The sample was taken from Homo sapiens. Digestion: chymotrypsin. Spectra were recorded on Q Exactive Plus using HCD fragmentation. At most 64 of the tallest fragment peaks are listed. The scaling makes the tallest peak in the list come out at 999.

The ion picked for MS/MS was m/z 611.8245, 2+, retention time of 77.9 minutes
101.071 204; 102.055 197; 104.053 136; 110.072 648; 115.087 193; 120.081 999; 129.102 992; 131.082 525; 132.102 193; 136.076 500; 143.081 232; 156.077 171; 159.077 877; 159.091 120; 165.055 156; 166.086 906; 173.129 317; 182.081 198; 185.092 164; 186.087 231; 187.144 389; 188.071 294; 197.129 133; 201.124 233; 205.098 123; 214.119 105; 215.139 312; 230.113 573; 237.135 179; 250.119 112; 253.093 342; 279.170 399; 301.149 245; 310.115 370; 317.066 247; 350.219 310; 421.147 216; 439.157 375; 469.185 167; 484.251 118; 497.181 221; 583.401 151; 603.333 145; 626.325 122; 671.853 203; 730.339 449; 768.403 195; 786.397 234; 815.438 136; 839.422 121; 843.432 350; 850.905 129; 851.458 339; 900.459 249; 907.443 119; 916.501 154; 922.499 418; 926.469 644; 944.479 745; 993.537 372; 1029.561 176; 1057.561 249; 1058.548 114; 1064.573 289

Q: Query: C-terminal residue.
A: The residue is phenylalanine (F).

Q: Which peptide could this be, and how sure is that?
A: SAAAASRDITLF, firm

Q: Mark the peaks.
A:
115.087 int. AA-CO
120.081 imm. F
131.082 a2
143.081 int. AA
159.077 b2
166.086 y1
187.144 int. IT-CO
197.129 int. IT-H2O
214.119 int. AAA
215.139 int. IT
230.113 b3
279.170 y2
301.149 b4
815.438 a9
843.432 b9
851.458 y7
922.499 y8
926.469 b10-H2O
944.479 b10
993.537 y9
1029.561 a11
1057.561 b11
1064.573 y10

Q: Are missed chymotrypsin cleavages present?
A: 1 in total, after L11.

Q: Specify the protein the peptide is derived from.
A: Metastasis-associated protein MTA1 (MTA1, Q13330), residues 241 to 252; it is shared, with other genes numbering 2.

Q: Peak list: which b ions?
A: b2, b3, b4, b9, b10 and b11.